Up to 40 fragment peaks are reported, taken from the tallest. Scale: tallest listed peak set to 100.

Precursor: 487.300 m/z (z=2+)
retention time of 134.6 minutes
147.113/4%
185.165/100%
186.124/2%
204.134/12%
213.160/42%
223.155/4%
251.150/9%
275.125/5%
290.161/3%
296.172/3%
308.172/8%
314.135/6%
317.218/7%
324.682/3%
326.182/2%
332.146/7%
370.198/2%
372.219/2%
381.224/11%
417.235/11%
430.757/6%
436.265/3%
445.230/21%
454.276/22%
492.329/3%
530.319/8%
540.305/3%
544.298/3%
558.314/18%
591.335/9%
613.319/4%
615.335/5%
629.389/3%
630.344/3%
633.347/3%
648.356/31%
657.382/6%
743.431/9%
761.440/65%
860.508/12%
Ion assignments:
m/z 147.113: y1 +K
m/z 204.134: y2 +G
m/z 317.218: y3 +L
m/z 454.276: y4 +H
m/z 591.335: y5 +H
m/z 296.172: y5++
m/z 648.356: y6 +G
m/z 324.682: y6++
m/z 761.440: y7 +L
m/z 381.224: y7++
m/z 860.508: y8 +V
m/z 430.757: y8++
m/z 213.160: b2 +IV
m/z 657.382: b6
m/z 186.124: y2-H2O
m/z 436.265: y4-H2O
m/z 185.165: a2
m/z 629.389: a6
m/z 223.155: internal HL-CO
m/z 251.150: internal HL
m/z 275.125: internal HH
m/z 308.172: internal LGH
m/z 332.146: internal GHH
m/z 445.230: internal LGHH
Proposed peptide: IVLGHHLGK (0.99)
Elemental formula: C45H76N14O10; Calculated monoisotopic mass: 972.5869 Da; Backbone bonds with an ion: 8 of 8; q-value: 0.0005; Measured neutral mass: 972.585 Da; Cleavage: one end was not made by the enzyme

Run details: The material is from Rattus norvegicus. Protease used: trypsin. Spectra were acquired by HCD fragmentation; the instrument was Q Exactive.